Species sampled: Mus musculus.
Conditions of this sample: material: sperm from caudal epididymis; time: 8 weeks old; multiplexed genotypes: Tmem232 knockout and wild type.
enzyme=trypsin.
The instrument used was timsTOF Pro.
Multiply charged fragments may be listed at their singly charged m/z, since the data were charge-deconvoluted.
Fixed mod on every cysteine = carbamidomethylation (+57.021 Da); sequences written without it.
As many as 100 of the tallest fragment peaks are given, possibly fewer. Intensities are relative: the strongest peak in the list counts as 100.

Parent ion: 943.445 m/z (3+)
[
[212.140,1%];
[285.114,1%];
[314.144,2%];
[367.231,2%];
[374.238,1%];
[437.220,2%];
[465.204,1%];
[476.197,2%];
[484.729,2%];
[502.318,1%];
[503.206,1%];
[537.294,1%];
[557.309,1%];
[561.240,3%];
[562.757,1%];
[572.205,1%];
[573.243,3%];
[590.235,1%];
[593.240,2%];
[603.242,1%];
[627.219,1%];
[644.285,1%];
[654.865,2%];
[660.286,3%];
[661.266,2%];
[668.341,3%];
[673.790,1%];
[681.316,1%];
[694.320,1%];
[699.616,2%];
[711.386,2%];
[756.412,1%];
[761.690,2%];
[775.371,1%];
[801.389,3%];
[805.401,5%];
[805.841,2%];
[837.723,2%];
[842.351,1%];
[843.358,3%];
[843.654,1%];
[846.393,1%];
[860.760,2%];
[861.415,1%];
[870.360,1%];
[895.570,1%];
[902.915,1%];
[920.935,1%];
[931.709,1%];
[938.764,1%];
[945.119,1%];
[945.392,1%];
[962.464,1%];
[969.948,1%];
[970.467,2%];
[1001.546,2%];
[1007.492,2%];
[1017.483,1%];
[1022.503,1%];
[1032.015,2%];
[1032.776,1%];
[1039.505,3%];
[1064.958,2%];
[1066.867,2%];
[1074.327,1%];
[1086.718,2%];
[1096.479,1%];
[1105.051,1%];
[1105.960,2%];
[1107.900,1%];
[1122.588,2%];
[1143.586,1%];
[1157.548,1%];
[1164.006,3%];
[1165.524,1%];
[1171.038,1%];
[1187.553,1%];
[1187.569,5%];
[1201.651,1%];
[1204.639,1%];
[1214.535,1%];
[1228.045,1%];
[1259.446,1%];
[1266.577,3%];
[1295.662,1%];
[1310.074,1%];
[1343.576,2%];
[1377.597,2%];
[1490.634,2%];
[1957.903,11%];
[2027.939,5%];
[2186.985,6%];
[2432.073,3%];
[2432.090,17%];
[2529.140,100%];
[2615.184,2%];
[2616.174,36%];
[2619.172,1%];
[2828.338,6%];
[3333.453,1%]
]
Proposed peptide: LVSPPFCAPGDICVEFAYHMYGLGK, very likely, 90%
Matched intensity: 55%
Bonds covered: 10 of 24
Peak identities:
| m/z | ion |
|---|---|
| 374.238 | y4 |
| 537.294 | y5 |
| 668.341 | y6 |
| 805.401 | y7 |
| 484.729 | y8²⁺ |
| 1039.505 | y9 |
| 2027.939 | y18 |
| 2432.090 | y21 |
| 2529.140 | y22 |
| 2616.174 | y23 |
| 801.389 | b7 |
| 1228.045 | b21²⁺ |
| 969.948 | y17-H2O²⁺ |
| 476.197 | internal PFCA |
| 503.206 | internal AYHM |
| 573.243 | internal PPFCA |